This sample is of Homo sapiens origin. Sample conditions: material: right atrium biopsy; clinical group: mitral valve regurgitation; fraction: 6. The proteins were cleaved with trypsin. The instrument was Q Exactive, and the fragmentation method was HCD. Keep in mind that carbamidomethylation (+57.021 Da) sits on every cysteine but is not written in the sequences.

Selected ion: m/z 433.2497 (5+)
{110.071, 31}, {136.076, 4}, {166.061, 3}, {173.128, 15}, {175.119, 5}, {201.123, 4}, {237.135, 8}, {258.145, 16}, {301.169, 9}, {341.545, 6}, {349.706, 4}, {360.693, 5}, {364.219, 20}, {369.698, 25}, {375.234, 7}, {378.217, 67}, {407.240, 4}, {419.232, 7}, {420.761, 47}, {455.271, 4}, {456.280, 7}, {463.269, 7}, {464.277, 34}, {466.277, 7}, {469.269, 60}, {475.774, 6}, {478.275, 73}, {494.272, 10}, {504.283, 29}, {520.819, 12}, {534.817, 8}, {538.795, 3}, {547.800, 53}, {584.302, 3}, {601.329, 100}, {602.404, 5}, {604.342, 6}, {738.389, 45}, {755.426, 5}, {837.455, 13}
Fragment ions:
175.119: y(1) +R
375.234: y(3) +LS
601.329: y(5) +PE
301.169: y(5) 2+
738.389: y(6) +H
369.698: y(6) 2+
837.455: y(7) +V
419.232: y(7) 2+
475.774: y(8) 2+ +L
547.800: y(10) 2+ +SG
604.342: y(11) 2+ +L
349.706: b(7) 2+
755.426: b(8) +G
378.217: b(8) 2+
478.275: b(10) 2+ +LS
534.817: b(11) 2+ +L
584.302: y(5)-NH3
360.693: y(6)-H2O 2+
538.795: y(10)-H2O 2+
469.269: b(10)-H2O 2+
173.128: internal LS-CO
201.123: internal LS
237.135: internal VH
258.145: internal LGS
407.240: internal GLVH
110.071: H immonium
Likeliest peptide: RRAGLGSGLSLSGLVHPELSR
Chance of being right: 99%
Alternatives: nothing close
Mods: none
Formula: C92H160N32O28
Calculated monoisotopic mass: 2161.2080 Da
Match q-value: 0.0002
Protein's organism: Homo sapiens
Precursor neutral mass: 2161.212 Da
Stretches of unproven order: R1-S7, L9-S10, S12-G13, P17-E18, L19-S20